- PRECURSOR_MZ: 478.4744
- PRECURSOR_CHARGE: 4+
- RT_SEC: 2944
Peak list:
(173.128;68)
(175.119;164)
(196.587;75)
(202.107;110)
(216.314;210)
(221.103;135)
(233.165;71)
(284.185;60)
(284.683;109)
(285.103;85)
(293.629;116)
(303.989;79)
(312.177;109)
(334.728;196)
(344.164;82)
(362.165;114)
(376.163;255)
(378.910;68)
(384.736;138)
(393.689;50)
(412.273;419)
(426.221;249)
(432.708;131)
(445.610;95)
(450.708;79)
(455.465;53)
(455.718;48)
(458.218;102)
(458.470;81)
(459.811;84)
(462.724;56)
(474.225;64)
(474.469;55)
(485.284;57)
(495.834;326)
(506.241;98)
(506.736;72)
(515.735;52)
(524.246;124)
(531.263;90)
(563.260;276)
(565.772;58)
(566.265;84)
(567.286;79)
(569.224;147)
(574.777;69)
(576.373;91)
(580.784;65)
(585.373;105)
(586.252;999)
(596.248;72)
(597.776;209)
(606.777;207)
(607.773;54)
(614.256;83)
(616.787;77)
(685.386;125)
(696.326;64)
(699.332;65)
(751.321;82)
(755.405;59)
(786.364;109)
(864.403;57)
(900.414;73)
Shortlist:
- M[+15.9949]HESLHLFNSIC[+57.0215]NHR | 99%
Precursor mass error: +0.5 ppm | Explained intensity: 52% | Bond coverage: 11 of 14 | Stretches of unproven order: M1-H2, E3-L5
Fragment matches:
y1: 175.119
b2-CH4SO: 221.103
b2: 285.103
y4++: 293.629
y2: 312.177
b6++: 376.163
y6++: 393.689
y3: 426.221
b7++: 432.708
y7++: 450.708
precursor-NH3++++: 474.225
b8++: 506.241
y8-NH3++: 515.735
y8++: 524.246
b9++: 563.260
y4-NH3: 569.224
y9++: 580.784
y4: 586.252
b5-H2O: 596.248
b10-H2O++: 597.776
b10++: 606.777
b5: 614.256
y5: 699.332
b6: 751.321
y6: 786.364
b7: 864.403
y7: 900.414

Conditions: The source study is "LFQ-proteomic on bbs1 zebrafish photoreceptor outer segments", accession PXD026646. The sample is from Danio rerio. Sample conditions: material: photoreceptor outer segments (retina); genotype: wild type sibling; time: adult, 5 months; extract: sucrose gradient enriched outer segments. Proteins were cut into peptides with trypsin. Instrument: Q Exactive HF (fragmentation by HCD).